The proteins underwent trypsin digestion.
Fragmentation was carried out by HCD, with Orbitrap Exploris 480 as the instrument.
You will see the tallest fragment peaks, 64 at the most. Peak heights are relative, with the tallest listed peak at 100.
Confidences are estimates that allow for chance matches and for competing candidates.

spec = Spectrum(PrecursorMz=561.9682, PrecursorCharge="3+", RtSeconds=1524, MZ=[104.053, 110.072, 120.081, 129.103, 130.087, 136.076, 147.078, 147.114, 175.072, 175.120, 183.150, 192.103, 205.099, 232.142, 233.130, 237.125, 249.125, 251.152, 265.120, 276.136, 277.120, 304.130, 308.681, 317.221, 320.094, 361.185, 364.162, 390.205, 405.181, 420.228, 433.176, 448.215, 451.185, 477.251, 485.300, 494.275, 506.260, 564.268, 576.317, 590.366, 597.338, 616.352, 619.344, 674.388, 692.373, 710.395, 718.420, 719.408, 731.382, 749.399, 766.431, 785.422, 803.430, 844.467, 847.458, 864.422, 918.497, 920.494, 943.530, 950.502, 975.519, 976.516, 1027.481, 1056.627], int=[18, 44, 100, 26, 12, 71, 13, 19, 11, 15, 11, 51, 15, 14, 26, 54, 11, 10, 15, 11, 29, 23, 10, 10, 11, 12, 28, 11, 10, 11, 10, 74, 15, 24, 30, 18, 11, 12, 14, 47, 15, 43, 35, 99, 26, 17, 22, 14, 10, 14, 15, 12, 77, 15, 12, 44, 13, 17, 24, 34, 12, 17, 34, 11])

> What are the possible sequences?
YTPEHIVLDPVMAAK - 0.99

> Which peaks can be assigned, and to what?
{"104.053": "immonium M", "110.072": "immonium H", "129.103": "y1-H2O", "130.087": "y1-NH3", "136.076": "immonium Y", "147.114": "y1", "237.125": "a2", "265.120": "b2", "308.681": "y6^2", "364.162": "PEH internal", "420.228": "y4", "477.251": "b8^2", "576.317": "PEHIV internal", "597.338": "y11^2", "616.352": "y6", "710.395": "y13^2", "731.382": "y7", "844.467": "y8", "943.530": "y9", "1056.627": "y10"}
Likely also present: SSFELLSEGR (2+, m/z 562.79): b2 175.072, y1 175.120, y2 232.142, y3 361.185, y4 448.215, b4 451.185, b5 564.268, y6 674.388, y7 803.430, y8 950.502